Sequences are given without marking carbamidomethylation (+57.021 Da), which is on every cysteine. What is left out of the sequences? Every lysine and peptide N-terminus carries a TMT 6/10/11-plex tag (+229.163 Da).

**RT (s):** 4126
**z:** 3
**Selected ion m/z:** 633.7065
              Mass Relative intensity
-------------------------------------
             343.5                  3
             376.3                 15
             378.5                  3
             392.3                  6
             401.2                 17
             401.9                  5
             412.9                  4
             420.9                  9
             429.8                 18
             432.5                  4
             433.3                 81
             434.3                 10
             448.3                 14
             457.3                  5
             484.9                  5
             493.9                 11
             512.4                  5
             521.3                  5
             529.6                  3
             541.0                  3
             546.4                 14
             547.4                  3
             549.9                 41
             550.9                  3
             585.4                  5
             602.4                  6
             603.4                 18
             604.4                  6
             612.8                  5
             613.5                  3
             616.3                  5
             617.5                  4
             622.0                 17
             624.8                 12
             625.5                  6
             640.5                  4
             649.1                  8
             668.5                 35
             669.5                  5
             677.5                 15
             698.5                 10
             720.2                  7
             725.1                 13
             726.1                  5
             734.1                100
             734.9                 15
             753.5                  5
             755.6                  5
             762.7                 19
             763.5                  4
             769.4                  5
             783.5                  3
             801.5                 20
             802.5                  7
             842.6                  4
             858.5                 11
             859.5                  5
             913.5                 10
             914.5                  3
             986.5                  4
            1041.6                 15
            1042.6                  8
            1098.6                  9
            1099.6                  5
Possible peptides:
* LGANIGSAQGPTGLGK	99%
PTMs: only the fixed ones; Formula: C77[13C]8H145N21[15N]2O25; Mass error: -0.8 ppm; Backbone bonds with an ion: 10 of 15; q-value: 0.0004; Order taken from the database: L1-I5, P11-T12
Annotation:
| m/z | ion |
|---|---|
| 376.3 | y1 |
| 401.2 | y6^2+ |
| 429.8 | y7^2+ |
| 433.3 | y2 |
| 434.3 | y2 13C |
| 448.3 | b8-18^2+ |
| 457.3 | b8^2+ |
| 493.9 | y8^2+ |
| 546.4 | y3 |
| 547.4 | y3 13C |
| 549.9 | b10^2+ |
| 603.4 | y4 |
| 604.4 | y4 13C |
| 668.5 | b13-18^2+ |
| 677.5 | b13^2+ |
| 698.5 | b5 |
| 725.1 | b14-18^2+ |
| 734.1 | b14^2+ |
| 755.6 | b6 |
| 762.7 | b15^2+ |
| 783.5 | y6-18 |
| 801.5 | y6 |
| 802.5 | y6 13C |
| 842.6 | b7 |
| 858.5 | y7 |
| 859.5 | y7 13C |
| 913.5 | b8 |
| 914.5 | b8 13C |
| 986.5 | y8 |
| 1041.6 | b9 |
| 1042.6 | b9 13C |
| 1098.6 | b10 |
| 1099.6 | b10 13C |

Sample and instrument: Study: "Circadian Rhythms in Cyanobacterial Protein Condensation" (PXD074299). Species sampled: Synechococcus elongatus PCC 7942 = FACHB-805. The study asks how the circadian clock controls glycogen metabolism in the cyanobacterium Synechococcus elongatus PCC 7942, focusing on rhythmic condensation of glycogen synthase GlgA. Cells collected at dawn and dusk were separated into insoluble pellet and soluble supernatant fractions, and their proteomes were compared by TMT-labelled quantitative proteomics. Sample conditions: strain: PCC 7942; time: dusk; extract: soluble supernatant fraction. Digestion: trypsin. Instrument: Orbitrap Fusion Lumos, CID. Fragment masses are of low resolution, good to about 0.5 m/z.